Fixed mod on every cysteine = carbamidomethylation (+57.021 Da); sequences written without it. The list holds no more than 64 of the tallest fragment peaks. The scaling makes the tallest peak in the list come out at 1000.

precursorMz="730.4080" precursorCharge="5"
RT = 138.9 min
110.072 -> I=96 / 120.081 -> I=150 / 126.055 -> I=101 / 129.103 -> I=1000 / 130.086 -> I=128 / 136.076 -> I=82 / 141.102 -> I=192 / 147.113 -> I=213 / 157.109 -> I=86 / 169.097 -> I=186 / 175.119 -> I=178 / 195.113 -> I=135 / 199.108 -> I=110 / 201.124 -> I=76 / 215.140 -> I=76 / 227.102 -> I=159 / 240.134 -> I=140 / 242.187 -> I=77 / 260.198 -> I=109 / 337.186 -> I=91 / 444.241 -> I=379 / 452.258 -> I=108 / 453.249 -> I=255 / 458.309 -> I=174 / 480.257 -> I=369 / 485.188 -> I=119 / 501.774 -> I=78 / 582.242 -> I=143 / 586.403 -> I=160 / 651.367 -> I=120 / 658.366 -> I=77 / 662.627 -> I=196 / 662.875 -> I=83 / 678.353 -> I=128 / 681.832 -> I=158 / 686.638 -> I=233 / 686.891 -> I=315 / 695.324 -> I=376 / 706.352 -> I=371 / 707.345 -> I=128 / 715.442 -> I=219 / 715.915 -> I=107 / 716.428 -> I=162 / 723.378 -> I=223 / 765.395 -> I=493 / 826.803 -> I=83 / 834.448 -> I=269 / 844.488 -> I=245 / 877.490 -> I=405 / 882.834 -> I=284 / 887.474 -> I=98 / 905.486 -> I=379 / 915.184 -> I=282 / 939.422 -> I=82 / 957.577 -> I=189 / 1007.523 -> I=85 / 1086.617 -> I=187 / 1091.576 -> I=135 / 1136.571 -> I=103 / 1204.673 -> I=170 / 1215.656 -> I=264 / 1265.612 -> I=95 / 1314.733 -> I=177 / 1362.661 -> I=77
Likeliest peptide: RPPEPEKAPPAAPTRPSALELKVEELEEKGLIR - fairly confident
PTMs: none
Mass error: -0.3 ppm
Explained intensity: 45%
Source protein: Formin-like protein 1 (FMNL1, O95466)
Neutral mass: 3647.004 Da
Residues the ladder does not order: R1-E4, P5-E6, P10-A11, A12-K22, G30-I32
Marked peaks:
* 157.109 = y1-H2O
* 175.119 = y1
* 240.134 = PAA internal
* 337.186 = APPA internal
* 444.241 = b8-H2O 2+
* 453.249 = b8 2+
* 458.309 = y4
* 480.257 = b4
* 501.774 = b9 2+
* 586.403 = y5
* 678.353 = a6
* 706.352 = b6
* 715.442 = y6
* 826.803 = y22 3+
* 834.448 = b7
* 844.488 = y7
* 877.490 = a8
* 882.834 = y24 3+
* 887.474 = b8-H2O
* 905.486 = b8
* 915.184 = y25 3+
* 957.577 = y8
* 1086.617 = y9
* 1215.656 = y10
* 1314.733 = y11

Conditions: Sample species: Homo sapiens. Experimental condition: material: peripheral blood mononuclear cells; treatment: untreated control; extract: cytoplasmic proteins; method: LC-MS/MS, Q Exactive. Proteins were digested with trypsin. Which fragmentation method? HCD.